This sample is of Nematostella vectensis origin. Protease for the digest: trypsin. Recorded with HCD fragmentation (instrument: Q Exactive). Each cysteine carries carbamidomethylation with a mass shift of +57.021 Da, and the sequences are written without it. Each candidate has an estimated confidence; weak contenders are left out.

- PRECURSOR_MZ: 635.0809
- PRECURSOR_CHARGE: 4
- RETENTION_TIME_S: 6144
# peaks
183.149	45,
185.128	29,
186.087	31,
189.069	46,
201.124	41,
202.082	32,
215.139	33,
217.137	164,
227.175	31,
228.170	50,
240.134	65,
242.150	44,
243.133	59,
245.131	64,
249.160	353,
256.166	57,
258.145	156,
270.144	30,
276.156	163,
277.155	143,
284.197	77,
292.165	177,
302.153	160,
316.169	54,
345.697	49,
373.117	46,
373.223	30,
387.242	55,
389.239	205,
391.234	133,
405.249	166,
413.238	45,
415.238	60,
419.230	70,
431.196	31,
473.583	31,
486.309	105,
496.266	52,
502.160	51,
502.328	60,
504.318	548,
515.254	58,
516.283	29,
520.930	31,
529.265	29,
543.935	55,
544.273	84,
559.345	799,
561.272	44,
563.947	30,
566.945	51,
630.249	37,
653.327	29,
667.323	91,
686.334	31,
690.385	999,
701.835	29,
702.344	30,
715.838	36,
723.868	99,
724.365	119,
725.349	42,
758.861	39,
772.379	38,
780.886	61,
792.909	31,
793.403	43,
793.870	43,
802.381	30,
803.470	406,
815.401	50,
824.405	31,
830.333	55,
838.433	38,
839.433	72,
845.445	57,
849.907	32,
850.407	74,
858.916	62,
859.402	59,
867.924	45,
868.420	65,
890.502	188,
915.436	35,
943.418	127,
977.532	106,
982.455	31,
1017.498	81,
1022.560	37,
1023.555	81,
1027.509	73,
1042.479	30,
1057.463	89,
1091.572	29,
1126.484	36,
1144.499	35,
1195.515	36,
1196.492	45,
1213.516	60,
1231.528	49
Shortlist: {"IYKVPCDEKEALNSSLMGLLEK": 0.99}
Elemental formula: C111H185N27O36S2 | Precursor error: +1.1 ppm | Intensity explained: 73% | Bond coverage: 13 of 21 | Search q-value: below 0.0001 | Taxon: Nematostella vectensis | Measured neutral mass: 2536.294 Da | Stretches of unproven order: I1-Y2, P5-A11, E21-K22
Assignments: AL internal 185.13 | MG internal 189.07 | SL internal 201.12 | NS internal 202.08 | LE-CO internal 215.14 | LM-CO internal 217.14 | LL internal 227.18 | KV internal 228.17 | LE internal 243.13 | LM internal 245.13 | a2 249.16 | y2-H2O 258.15 | y2 276.16 | b2 277.16 | GLL internal 284.20 | YK internal 292.17 | LMG internal 302.15 | y6++ 345.70 | PCD internal 373.12 | b3-H2O 387.24 | y3 389.24 | YKV internal 391.23 | b3 405.25 | GLLE internal 413.24 | LMGL internal 415.24 | b4-H2O 486.31 | PCDE internal 502.16 | y4 502.33 | b4 504.32 | b13+++ 520.93 | y5 559.35 | b11++ 667.32 | y6 690.39 | b12++ 723.87 | b12++ 13C 724.37 | b13-NH3++ 772.38 | b13++ 780.89 | y7 803.47 | b14-H2O++ 815.40 | b14++ 824.41 | b15-H2O++ 858.92 | b7-NH3 859.40 | b15++ 867.92 | b15++ 13C 868.42 | y8 890.50 | y9 977.53 | y18++ 1017.50 | y10 1091.57